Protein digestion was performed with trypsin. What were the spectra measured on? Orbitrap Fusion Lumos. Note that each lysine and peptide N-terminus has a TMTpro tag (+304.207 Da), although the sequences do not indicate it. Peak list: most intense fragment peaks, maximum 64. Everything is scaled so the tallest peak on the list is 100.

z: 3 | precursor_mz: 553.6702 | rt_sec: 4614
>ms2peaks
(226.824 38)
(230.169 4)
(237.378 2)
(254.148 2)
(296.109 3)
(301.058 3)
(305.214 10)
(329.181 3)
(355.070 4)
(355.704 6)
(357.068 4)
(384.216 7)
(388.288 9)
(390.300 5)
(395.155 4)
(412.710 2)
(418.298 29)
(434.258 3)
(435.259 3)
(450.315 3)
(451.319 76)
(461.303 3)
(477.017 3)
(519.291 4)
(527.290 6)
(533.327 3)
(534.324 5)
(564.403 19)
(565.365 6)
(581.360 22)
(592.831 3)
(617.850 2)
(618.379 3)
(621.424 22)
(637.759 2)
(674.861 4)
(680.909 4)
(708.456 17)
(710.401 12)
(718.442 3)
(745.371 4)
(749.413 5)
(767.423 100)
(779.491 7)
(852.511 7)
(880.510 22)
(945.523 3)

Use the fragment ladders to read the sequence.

Precursor at m/z 553.6702 and 3+, hence neutral mass 1657.989 Da.

y series, read from the C-terminus, starting from water plus a proton (19.018):
y1 451.319: +432.301 = K(+304.21)
y2 564.403: +113.084 = L/I
y3 621.424: +57.021 = G
y4 708.456: +87.032 = S
y5 779.491: +71.035 = A
What remains between the final y ion and the whole peptide (MH+)? 879.51 = a gap of unknown composition

The b-ion series, read from the N-terminus, with a start of 1.007 (one proton):
b1 418.298: +417.291 = L/I with the terminal +304.21
b2 581.360: +163.062 = Y
b3 710.401: +129.041 = E
b4 767.423: +57.022 = G
b5 880.510: +113.087 = L/I

LYEGLASGLK, calculated mass 1657.990 Da, is the peptide that was matched. The steps do not tell L from I, so the letters chosen there are not shown by the ladders.

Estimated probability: 0.99
Peaks accounted for: 305.214 = intact tag, 329.181 = internal-GLAS, 390.300 = a(1), 418.298 = b(1), 451.319 = y(1), 564.403 = y(2), 581.360 = b(2), 621.424 = y(3), 708.456 = y(4), 710.401 = b(3), 749.413 = b(4)-H2O, 767.423 = b(4), 779.491 = y(5), 852.511 = a(5), 880.510 = b(5)